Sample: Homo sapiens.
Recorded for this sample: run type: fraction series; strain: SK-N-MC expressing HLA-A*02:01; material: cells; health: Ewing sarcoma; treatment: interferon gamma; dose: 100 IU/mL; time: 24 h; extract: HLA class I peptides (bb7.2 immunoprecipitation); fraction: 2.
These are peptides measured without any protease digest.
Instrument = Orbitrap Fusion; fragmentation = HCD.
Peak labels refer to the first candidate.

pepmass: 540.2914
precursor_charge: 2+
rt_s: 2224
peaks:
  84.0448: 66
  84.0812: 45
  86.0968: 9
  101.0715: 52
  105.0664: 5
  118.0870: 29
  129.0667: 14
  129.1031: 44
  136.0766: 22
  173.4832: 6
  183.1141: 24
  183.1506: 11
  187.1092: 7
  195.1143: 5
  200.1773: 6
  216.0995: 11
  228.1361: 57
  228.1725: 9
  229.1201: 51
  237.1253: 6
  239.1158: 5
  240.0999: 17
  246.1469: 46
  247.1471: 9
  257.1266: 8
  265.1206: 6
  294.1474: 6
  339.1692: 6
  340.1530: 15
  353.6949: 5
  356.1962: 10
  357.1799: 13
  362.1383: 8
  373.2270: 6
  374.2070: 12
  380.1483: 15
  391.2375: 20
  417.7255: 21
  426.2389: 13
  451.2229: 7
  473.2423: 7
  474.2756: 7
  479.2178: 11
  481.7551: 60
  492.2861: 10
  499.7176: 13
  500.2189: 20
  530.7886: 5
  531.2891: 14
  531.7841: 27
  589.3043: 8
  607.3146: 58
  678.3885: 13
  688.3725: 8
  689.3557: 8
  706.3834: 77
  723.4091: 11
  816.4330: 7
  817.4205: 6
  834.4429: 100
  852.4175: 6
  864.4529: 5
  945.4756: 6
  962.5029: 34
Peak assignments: y1 +V at 118.09; y2 +Q at 246.15; y3 +Q at 374.21; y6 +TDV at 689.36; y7 +Y at 852.42; b2 +KV at 228.17; b3 +Y at 391.24; b4 +T at 492.29; b5 +D at 607.31; b6 +V at 706.38; b6^2 at 353.69; b7 +Q at 834.44; b7^2 at 417.73; b8 +Q at 962.50; b8^2 at 481.76; y2-18 at 228.14; y2-17 at 229.12; y3-18 at 356.20; y3-17 at 357.18; b3-18 at 373.23; b4-18 at 474.28; b5-18 at 589.30; b6-18 at 688.37; b7-18 at 816.43; b7-17 at 817.42; b8-17 at 945.48; b8-17^2 at 473.24; a2 at 200.18; a6 at 678.39; p-18^2 at 531.29; p-17^2 at 531.78; int. YT-28 at 237.13; int. QQ at 257.13; int. YT at 265.12; int. YTD-18 at 362.14; int. YTD at 380.15; int. VYTD at 479.22; imm Q-17 at 84.04; imm K-17 at 84.08; imm Q at 101.07; imm Y at 136.08
ID: KVYTDVQQV
Match confidence: 0.99
Runners-up: -
Modifications: none
Formula: C48H78N12O16
Calculated mass: 1078.5659 Da
Intensity explained: 79%
Bonds covered: 7 of 8
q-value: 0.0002
Protein's organism: Homo sapiens
Observed mass: 1078.568 Da